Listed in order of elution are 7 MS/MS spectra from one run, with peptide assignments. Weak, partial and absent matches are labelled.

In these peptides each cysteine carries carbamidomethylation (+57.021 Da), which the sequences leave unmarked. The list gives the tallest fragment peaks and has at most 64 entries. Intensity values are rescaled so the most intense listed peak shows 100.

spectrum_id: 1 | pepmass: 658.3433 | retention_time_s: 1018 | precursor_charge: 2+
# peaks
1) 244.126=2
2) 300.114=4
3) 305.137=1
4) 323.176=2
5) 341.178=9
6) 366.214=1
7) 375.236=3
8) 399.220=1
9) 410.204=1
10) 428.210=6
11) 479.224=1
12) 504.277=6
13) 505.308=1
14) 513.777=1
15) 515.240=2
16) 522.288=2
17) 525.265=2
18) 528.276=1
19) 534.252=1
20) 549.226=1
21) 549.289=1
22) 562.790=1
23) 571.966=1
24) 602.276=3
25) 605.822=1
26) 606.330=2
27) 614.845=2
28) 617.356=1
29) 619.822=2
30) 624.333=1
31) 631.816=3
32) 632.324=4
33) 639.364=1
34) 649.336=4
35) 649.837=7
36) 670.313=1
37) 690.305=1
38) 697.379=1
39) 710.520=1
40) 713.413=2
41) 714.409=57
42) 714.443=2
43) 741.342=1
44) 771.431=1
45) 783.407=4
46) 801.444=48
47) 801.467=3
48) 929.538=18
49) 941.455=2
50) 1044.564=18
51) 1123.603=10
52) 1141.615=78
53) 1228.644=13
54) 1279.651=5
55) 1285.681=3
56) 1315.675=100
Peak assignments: [(375.236, "y3 +TVR"), (504.277, "y4 +E"), (617.356, "y5 +I"), (714.409, "y6 +P"), (801.444, "y7 +S"), (929.538, "y8 +K"), (1044.564, "y9 +D"), (1141.615, "y10 +P"), (1228.644, "y11 +S"), (515.240, "b5"), (602.276, "b6 +S"), (941.455, "b9 +PIE"), (697.379, "y6-NH3"), (513.777, "y9-H2O^2"), (1123.603, "y10-H2O"), (562.790, "y10-NH3^2"), (605.822, "y11-H2O^2"), (244.126, "a3"), (649.336, "precursor-H2O^2"), (649.837, "precursor-NH3^2"), (1315.675, "precursor"), (341.178, "PDK internal"), (428.210, "SPDK internal"), (525.265, "PDKSP internal")]
Call: SSPDKSPIETVR
Match probability: 99%
Precursor error: -4.5 ppm; Order taken from the database: T10-R12

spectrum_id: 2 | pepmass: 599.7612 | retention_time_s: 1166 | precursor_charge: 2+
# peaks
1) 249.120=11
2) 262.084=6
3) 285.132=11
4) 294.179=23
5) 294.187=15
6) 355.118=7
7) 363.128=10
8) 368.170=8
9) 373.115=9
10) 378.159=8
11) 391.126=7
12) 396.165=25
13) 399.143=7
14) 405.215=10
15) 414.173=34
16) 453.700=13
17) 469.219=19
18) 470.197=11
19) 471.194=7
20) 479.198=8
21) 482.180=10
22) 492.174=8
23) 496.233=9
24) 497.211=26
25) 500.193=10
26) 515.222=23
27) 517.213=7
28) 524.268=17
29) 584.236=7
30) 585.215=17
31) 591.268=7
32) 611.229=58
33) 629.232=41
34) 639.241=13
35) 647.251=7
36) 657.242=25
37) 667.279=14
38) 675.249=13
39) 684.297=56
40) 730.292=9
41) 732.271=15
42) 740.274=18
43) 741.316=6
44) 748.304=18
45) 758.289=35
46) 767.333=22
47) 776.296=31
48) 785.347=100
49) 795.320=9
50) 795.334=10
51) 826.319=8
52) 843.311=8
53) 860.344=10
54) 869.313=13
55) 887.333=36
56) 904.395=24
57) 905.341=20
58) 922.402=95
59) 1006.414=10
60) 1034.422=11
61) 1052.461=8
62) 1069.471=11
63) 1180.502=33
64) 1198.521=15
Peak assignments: [(294.179, "y2 +FK"), (524.268, "y4 +TE"), (684.297, "y5 +C"), (785.347, "y6 +T"), (922.402, "y7 +H"), (1069.471, "y8 +F"), (414.173, "b3 +EFH"), (515.222, "b4 +T"), (675.249, "b5 +C"), (776.296, "b6 +T"), (905.341, "b7 +E"), (405.215, "y3-H2O"), (767.333, "y6-H2O"), (904.395, "y7-H2O"), (396.165, "b3-H2O"), (497.211, "b4-H2O"), (657.242, "b5-H2O"), (758.289, "b6-H2O"), (887.333, "b7-H2O"), (249.120, "a2"), (647.251, "a5"), (748.304, "a6"), (262.084, "TC internal"), (285.132, "FH internal"), (363.128, "TCT internal"), (373.115, "CTE-H2O internal"), (391.126, "CTE internal"), (399.143, "HTC internal"), (492.174, "TCTE internal"), (500.193, "HTCT internal")]
Call: EFHTCTEFK
Match probability: 99%
Precursor error: -3.8 ppm; Order taken from the database: F8-K9

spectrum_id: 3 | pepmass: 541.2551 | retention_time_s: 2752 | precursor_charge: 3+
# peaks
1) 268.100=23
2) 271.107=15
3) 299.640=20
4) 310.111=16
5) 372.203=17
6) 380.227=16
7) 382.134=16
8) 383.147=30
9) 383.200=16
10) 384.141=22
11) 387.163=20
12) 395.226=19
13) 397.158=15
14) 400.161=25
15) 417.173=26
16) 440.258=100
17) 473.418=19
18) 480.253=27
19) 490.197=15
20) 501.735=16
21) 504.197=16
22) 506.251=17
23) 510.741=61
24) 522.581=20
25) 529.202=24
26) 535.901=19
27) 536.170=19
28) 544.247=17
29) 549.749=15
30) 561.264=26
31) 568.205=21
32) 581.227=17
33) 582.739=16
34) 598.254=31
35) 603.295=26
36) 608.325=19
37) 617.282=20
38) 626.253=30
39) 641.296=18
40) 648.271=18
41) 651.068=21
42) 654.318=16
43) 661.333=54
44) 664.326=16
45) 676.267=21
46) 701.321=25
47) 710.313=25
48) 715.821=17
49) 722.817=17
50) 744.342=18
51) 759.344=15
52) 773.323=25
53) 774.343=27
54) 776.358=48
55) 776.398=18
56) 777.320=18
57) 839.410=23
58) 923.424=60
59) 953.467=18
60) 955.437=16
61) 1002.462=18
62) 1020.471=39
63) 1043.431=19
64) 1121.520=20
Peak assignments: [(395.226, "y3 +FTK"), (661.333, "y5 +HE"), (776.358, "y6 +D"), (923.424, "y7 +F"), (1020.471, "y8 +P"), (510.741, "y8^2"), (1121.520, "y9 +T"), (561.264, "y9^2"), (372.203, "b3 +GKW"), (549.749, "b9^2"), (506.251, "y4-H2O"), (1002.462, "y8-H2O"), (501.735, "y8-H2O^2"), (617.282, "y10-NH3^2"), (710.313, "y11-NH3^2"), (382.134, "DHE internal"), (400.161, "FDH internal"), (417.173, "WET internal"), (529.202, "FDHE internal"), (626.253, "PFDHE internal"), (773.323, "PFDHEF internal")]
Call: GKWETPFDHEFTK
Match probability: 99%
Precursor error: -8.5 ppm; Order taken from the database: G1-W3, F11-K13

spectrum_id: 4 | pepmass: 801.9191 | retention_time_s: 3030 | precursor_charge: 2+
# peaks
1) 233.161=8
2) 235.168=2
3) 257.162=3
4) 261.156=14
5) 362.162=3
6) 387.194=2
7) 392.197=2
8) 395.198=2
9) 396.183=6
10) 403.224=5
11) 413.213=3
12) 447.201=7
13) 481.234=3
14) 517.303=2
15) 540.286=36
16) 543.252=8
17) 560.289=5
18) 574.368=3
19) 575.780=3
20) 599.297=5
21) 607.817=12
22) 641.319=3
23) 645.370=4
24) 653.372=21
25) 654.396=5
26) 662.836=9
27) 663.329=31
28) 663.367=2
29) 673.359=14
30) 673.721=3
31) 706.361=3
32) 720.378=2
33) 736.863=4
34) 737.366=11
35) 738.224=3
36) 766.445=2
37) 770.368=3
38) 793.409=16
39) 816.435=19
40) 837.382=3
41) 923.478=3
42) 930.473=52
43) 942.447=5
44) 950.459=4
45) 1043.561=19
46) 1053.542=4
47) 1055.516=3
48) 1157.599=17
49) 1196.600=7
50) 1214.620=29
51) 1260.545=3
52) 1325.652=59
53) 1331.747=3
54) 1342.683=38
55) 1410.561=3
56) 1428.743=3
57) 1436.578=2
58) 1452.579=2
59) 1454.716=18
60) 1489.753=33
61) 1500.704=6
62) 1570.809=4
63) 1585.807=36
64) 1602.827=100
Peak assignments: [(403.224, "y3 +EVR"), (540.286, "y4 +H"), (653.372, "y5 +L"), (816.435, "y6 +Y"), (930.473, "y7 +N"), (1043.561, "y8 +I"), (1157.599, "y9 +N"), (1214.620, "y10 +G"), (607.817, "y10^2"), (1342.683, "y11 +Q"), (1489.753, "y12 +F"), (261.156, "b2 +IF"), (560.289, "b5 +QGN"), (673.359, "b6 +I"), (950.459, "b8 +NY"), (1428.743, "b12"), (257.162, "y2-NH3"), (1196.600, "y10-H2O"), (599.297, "y10-NH3^2"), (1325.652, "y11-NH3"), (662.836, "y11-H2O^2"), (663.329, "y11-NH3^2"), (736.863, "y12-NH3^2"), (543.252, "b5-NH3"), (706.361, "b12-NH3^2"), (233.161, "a2"), (645.370, "a6"), (793.409, "precursor-NH3^2"), (1602.827, "precursor"), (413.213, "QGNI internal")]
Call: IFQGNINYLHEVR
Match probability: 99%
Precursor error: -4.8 ppm; Order taken from the database: E11-V12

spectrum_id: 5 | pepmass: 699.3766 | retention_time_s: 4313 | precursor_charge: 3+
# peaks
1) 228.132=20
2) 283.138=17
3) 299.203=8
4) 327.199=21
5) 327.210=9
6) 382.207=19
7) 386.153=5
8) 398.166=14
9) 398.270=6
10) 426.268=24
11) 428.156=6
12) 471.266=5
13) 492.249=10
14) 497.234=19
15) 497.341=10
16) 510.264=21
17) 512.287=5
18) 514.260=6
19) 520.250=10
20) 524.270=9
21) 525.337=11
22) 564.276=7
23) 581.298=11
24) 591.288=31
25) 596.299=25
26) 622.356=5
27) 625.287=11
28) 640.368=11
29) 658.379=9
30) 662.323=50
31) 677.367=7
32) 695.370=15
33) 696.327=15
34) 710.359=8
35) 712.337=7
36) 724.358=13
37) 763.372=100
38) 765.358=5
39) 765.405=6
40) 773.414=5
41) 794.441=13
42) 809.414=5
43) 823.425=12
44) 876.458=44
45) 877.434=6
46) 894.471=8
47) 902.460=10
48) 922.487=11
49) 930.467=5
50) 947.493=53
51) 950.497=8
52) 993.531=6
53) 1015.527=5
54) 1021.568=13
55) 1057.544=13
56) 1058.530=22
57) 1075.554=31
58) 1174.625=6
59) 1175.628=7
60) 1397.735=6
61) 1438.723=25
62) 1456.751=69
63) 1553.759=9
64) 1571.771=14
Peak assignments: [(520.250, "y5"), (591.288, "y6 +A"), (662.323, "y7 +A"), (763.372, "y8 +T"), (876.458, "y9 +I"), (947.493, "y10 +A"), (1075.554, "y11 +Q"), (1174.625, "y12 +V"), (1456.751, "y15 +PGQ"), (1571.771, "y16 +D"), (228.132, "b3 +GVA"), (327.199, "b4 +V"), (426.268, "b5 +V"), (525.337, "b6 +V"), (640.368, "b7 +D"), (794.441, "b9 +PG"), (922.487, "b10 +Q"), (1021.568, "b11 +V"), (930.467, "y10-NH3"), (1057.544, "y11-H2O"), (1058.530, "y11-NH3"), (1438.723, "y15-H2O"), (1553.759, "y16-H2O"), (622.356, "b7-H2O"), (497.341, "a6"), (283.138, "PGQ internal"), (382.207, "PGQV internal"), (398.166, "DPGQ internal"), (510.264, "PGQVQ internal"), (581.298, "PGQVQA internal"), (1175.628, "y12 iso1")]
Call: GVAVVVDPGQVQAITAANGMAK
Match probability: 99%
Precursor error: -0.8 ppm; Order taken from the database: G1-A3, P8-G9, N18-K22

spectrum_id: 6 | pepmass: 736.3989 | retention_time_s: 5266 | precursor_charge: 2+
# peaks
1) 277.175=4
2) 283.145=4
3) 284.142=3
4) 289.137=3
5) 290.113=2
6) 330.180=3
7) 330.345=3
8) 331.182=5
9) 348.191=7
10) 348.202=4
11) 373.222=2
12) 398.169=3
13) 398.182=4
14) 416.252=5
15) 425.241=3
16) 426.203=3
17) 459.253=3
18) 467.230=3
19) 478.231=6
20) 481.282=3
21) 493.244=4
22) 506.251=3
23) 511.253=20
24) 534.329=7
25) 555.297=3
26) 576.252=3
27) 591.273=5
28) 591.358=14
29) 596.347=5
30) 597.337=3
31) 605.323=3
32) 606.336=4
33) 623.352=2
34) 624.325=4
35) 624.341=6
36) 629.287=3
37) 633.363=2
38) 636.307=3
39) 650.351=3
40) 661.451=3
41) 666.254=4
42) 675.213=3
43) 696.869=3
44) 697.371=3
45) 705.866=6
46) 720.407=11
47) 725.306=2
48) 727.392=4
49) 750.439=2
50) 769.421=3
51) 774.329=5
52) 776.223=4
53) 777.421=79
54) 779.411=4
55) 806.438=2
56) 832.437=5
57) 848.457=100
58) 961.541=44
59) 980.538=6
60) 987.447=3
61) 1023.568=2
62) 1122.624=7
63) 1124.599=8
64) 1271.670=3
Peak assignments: [(534.329, "y4"), (591.358, "y5 +G"), (720.407, "y6 +E"), (777.421, "y7 +G"), (848.457, "y8 +A"), (961.541, "y9 +L"), (481.282, "y9^2"), (1124.599, "y10 +Y"), (1271.670, "y11 +F"), (348.191, "b3 +LSF"), (511.253, "b4 +Y"), (624.341, "b5 +L"), (330.180, "b3-H2O"), (493.244, "b4-H2O"), (727.392, "precursor-H2O^2"), (398.169, "SFY internal")]
Call: LSFYLAGEGVLFR
Match probability: 99%
Precursor error: -2.6 ppm; Order taken from the database: L1-S2, V10-R13

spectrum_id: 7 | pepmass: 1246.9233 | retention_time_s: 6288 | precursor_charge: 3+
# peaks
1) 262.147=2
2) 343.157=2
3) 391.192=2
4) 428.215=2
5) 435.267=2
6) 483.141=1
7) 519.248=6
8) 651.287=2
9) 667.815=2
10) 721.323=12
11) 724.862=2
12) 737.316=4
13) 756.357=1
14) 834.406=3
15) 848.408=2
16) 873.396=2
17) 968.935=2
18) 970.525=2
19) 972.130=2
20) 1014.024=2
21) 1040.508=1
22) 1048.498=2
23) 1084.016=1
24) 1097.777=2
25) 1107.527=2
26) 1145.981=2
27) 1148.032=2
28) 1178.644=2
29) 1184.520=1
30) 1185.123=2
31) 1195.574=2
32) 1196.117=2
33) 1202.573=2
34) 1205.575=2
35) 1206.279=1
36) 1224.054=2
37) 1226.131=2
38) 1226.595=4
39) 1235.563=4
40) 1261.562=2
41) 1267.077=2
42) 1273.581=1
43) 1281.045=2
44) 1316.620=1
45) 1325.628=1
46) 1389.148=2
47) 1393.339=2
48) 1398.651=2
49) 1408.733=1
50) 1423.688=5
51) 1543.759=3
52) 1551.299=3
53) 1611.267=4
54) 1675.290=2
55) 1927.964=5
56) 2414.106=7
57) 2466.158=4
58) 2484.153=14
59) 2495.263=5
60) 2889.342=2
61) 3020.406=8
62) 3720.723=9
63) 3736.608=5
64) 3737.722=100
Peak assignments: [(262.147, "y2 +SR"), (391.192, "y3 +E"), (519.248, "y4 +Q"), (721.323, "y6 +AM"), (834.406, "y7 +I"), (1107.527, "y9 +CL"), (1325.628, "y11 +AF"), (1281.045, "y24^2"), (2414.106, "b24"), (1316.620, "b26^2 +AF"), (1148.032, "b23-H2O^2")]
Call: EVGIVIHGEMIGDVAGVESDASM(+15.99)TAFCLIAMQESR
Match probability: 40%
Alternatives: EVGIVIHGEM(+15.99)IGDVAGVESDASMTAFCLIAMQESR, 20%
Too few site-determining ions to place the modification firmly.

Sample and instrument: Enzymatic digestion was performed using trypsin. Acquisition was done on timsTOF Pro.